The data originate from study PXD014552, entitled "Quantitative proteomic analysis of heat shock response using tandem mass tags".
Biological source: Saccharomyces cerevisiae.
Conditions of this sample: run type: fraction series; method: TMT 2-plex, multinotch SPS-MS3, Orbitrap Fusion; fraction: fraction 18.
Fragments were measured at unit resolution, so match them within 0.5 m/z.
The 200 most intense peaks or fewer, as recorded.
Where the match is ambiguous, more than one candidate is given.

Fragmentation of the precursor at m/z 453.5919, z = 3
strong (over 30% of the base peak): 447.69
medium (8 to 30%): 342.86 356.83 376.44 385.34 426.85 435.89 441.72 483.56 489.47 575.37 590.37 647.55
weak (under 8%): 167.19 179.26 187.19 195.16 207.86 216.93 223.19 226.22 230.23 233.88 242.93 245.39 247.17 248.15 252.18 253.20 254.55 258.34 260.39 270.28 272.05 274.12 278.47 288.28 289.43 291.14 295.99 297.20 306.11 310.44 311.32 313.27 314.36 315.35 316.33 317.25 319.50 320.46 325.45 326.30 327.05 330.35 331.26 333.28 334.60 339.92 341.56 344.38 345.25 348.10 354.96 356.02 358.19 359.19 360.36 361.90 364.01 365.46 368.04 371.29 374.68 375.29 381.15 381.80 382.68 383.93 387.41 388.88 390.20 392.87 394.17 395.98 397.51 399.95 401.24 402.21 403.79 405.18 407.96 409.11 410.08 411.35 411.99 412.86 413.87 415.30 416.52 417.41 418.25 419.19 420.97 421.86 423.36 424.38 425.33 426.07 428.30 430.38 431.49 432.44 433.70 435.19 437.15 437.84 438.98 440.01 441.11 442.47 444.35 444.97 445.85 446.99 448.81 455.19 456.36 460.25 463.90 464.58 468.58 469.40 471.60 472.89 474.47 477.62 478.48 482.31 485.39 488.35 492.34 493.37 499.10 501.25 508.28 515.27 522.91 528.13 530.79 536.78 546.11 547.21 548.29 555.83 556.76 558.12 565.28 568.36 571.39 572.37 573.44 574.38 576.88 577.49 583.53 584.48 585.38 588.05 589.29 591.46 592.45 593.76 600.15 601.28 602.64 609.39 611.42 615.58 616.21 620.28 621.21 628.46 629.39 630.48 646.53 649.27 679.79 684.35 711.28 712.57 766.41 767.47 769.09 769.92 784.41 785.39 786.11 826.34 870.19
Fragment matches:
489.47	y2 +IK[+229.1629]
590.37	y3 +T
647.55	y4 +G
392.87	y5++ +H
575.37	b3 +[+229.1629]-NAC[+57.0215]
712.57	b4 +H
356.83	b4++
385.34	b5++ +G
435.89	b6++ +T
492.34	b7++ +I
315.35	y4-H2O++
383.93	y5-H2O++
426.85	b6-H2O++
483.56	b7-H2O++
376.44	y1 or b5-H2O++
447.69	p-H2O+++
591.46	y3 M+1
Top hit: [+229.1629]-NAC[+57.0215]HGTIK[+229.1629]
Posterior probability: 0.99
Mods: a TMT 6/10/11-plex tag on the N-terminus, carbamidomethylation on C3 and a TMT 6/10/11-plex tag on K8; Formula: C52[13C]8H101N15[15N]2O16S; Monoisotopic mass: 1357.7542 Da; Precursor error: -0.2 ppm; Matched intensity: 71%; Protein match: Ceramide-binding protein SVF1 (SVF1, Q05515); Species: Saccharomyces cerevisiae; Order taken from the database: N1-C3